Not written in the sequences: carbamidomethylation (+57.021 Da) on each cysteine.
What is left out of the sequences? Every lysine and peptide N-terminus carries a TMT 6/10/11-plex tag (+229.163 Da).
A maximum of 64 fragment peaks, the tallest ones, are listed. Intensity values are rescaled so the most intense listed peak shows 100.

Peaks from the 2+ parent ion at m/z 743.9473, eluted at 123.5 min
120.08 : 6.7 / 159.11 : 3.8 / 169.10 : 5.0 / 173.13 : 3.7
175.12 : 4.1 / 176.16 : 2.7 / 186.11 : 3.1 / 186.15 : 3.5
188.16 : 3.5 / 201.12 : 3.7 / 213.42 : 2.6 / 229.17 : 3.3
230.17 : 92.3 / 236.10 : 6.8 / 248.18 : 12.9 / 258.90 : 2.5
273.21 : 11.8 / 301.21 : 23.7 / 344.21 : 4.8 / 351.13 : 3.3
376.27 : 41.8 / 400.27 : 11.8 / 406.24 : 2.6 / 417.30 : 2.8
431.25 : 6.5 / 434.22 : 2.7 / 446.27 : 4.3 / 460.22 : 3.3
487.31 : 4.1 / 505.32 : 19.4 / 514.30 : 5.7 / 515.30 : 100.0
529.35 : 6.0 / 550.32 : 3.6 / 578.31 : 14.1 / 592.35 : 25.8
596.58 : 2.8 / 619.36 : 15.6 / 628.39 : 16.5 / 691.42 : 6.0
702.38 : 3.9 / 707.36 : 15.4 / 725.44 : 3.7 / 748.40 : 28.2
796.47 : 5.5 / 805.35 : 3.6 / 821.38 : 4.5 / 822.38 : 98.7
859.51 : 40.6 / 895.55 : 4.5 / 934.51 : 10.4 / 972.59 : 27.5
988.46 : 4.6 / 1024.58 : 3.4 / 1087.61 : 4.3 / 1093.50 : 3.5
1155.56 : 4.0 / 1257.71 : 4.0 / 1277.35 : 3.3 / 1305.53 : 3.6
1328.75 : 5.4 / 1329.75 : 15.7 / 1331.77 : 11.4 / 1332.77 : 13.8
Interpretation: AVDLPAVSEK, 0.99
PTMs: only the fixed ones; Formula: C61[13C]8H117N13[15N]2O20; Monoisotopic mass: 1485.8808 Da; Mass error: -0.5 ppm; Share of listed intensity explained: 54%; Cleavages seen: 9 of 9; Taxon: Homo sapiens; Observed mass: 1485.880 Da; Specificity: one end was not made by the enzyme; Residues the ladder does not order: none
Identified fragments: 169.10 = internal PA | 230.17 = intact tag | 273.21 = a1 | 301.21 = b1 | 376.27 = y1 | 400.27 = b2 | 487.31 = a3 | 505.32 = y2 | 515.30 = b3 | 592.35 = y3 | 628.39 = b4 | 691.42 = y4 | 725.44 = b5 | 796.47 = b6 | 859.51 = y6 | 895.55 = b7 | 972.59 = y7 | 1087.61 = y8

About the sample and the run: The sample was obtained from Homo sapiens. For digestion, trypsin was used. How were the spectra acquired? On Q Exactive, using HCD.